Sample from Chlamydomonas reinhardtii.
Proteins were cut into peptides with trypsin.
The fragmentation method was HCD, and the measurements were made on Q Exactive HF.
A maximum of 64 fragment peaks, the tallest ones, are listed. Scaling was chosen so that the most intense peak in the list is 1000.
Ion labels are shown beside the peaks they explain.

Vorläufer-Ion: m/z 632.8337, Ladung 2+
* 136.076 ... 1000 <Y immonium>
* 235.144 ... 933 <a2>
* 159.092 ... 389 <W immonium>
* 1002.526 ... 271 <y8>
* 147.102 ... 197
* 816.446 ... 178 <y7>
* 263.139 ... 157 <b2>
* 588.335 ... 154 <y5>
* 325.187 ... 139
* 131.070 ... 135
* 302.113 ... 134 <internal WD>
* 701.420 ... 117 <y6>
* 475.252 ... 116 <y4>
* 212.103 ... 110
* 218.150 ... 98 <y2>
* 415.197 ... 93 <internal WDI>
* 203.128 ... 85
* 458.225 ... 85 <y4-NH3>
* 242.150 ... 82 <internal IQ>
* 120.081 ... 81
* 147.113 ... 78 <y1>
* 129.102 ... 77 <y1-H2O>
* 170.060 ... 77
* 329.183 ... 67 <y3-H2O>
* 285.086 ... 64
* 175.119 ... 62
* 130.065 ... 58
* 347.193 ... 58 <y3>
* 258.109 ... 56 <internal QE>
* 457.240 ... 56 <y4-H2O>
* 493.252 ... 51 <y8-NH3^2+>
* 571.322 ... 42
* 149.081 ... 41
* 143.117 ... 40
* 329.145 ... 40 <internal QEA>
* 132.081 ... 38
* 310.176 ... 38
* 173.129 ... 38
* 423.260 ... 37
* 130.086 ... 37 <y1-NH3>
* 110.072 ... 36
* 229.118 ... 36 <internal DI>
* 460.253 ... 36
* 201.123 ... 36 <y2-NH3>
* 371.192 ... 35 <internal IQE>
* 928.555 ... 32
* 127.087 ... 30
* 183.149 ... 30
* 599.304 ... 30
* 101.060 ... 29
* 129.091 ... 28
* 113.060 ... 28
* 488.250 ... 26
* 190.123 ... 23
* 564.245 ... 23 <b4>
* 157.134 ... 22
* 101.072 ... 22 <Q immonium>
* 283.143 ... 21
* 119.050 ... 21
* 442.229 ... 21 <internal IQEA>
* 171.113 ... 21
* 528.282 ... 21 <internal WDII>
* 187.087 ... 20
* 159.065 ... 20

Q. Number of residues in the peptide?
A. It has 10 residues.

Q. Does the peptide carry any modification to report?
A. No, nothing to report.

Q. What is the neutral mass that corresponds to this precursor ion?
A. 1263.653 Da, i.e. (m/z − 1.00728) × 2.

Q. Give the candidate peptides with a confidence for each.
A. YVWDIIQEAK
Assignment confidence: confident, 99%
Other possibilities: n/a

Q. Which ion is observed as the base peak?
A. That's Y immonium at m/z 136.076, in other words the immonium ion of tyrosine.

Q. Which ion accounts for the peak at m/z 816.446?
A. m/z 816.446 is identified as y7, representing the last 7 residues (DIIQEAK), charge 1+.

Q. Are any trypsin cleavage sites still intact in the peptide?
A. None.